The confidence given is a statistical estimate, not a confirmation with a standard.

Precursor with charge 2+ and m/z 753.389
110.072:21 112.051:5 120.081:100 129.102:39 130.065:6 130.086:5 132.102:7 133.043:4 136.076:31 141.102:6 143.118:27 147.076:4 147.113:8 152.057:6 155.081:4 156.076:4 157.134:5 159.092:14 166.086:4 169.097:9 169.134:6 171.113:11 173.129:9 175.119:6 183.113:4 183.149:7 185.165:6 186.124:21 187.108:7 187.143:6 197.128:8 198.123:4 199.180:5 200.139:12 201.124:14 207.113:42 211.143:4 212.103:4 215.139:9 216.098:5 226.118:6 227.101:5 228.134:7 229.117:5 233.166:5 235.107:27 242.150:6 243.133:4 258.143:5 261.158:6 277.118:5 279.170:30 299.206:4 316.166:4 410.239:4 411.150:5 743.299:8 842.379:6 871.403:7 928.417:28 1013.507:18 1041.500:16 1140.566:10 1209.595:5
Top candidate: LGKPEDC[Carbamidomethyl]AGIVSFL
Estimated confidence: high
Modified residues: carbamidomethylation on C7
Monoisotopic mass: 1504.7596 Da
Explained intensity: 38%
Taxon: Mus musculus
Neutral mass: 1504.763 Da
Specificity: one end was not made by the enzyme
Peaks accounted for:
immonium F	120.081
y1	132.102
immonium C(cam)	133.043
a2	143.118
b2	171.113
internal-AGI	242.150
y2-H2O	261.158
y2	279.170
b3	299.206
b8	871.403
b9	928.417
a10	1013.507
b10	1041.500
b11	1140.566
b12-H2O	1209.595

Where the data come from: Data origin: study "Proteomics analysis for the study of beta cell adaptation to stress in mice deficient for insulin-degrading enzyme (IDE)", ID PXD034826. Organism of origin: Mus musculus. Sample details: strain: NOD; material: pancreatic islets. Digested with trypsin. Instrument for these spectra: timsTOF. Peaks come from MaxQuant's processed lists, in which most multiply charged fragments are given as 1+.